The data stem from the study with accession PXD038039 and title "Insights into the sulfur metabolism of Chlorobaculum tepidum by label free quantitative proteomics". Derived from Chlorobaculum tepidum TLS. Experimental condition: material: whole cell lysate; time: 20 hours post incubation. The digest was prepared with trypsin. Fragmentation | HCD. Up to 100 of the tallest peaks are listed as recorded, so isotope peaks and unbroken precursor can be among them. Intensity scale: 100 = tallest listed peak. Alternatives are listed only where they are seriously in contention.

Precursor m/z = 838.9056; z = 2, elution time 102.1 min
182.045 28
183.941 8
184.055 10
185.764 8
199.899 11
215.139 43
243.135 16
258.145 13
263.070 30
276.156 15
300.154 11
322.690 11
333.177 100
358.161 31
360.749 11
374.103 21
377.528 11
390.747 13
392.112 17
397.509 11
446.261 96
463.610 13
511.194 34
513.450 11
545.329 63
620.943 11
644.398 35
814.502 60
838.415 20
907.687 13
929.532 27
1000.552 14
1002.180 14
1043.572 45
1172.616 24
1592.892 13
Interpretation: LEDM[Oxidation]ENDGIVVLGEK (99%)
Mods: oxidation on M4 | Monoisotopic mass: 1675.7975 Da | Matched intensity: 71% | Cleavages seen: 11 of 14 | From protein: Coproporphyrinogen-III oxidase (hemN, Q8KFF5) | Residues: 406-420 | Protein's organism: Chlorobaculum tepidum | Observed mass: 1675.797 Da | Residues the ladder does not order: L1-E2, G8-I9, E14-K15
Ion assignments: y2 at 276.156 | y3 at 333.177 | y4 at 446.261 | y5 at 545.329 | y6 at 644.398 | y8 at 814.502 | y9 at 929.532 | y10 at 1043.572 | y11 at 1172.616 | b2 at 243.135 | b3 at 358.161 | y2-H2O at 258.145 | a2 at 215.139 | int(DM[Oxidation]) at 263.070 | int(LGE) at 300.154 | int(EDM[Oxidation]-H2O) at 374.103 | int(EDM[Oxidation]) at 392.112